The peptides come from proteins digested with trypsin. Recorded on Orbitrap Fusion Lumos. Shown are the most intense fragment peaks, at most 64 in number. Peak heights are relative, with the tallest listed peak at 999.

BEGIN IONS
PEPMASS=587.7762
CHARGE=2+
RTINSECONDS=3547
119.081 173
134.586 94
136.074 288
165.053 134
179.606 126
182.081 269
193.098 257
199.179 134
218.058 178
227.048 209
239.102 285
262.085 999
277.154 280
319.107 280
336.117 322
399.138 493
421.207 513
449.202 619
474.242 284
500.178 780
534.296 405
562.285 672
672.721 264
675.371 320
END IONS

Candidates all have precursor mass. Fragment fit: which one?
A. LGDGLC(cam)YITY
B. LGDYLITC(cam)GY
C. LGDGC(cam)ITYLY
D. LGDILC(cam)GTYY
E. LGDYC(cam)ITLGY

Option B. Count of matched b and y ions: 1 for A, 6 for B, 1 for C, 1 for D and 3 for E.

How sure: 99%
Fragment assignments: 182.081 y1, 239.102 y2, 500.178 y4, 449.202 b4, 562.285 b5, 675.371 b6, 421.207 a4, 218.058 int C(cam)G, 262.085 int TC(cam), 277.154 int YL, 319.107 int TC(cam)G, 336.117 int GDY, 136.074 immonium Y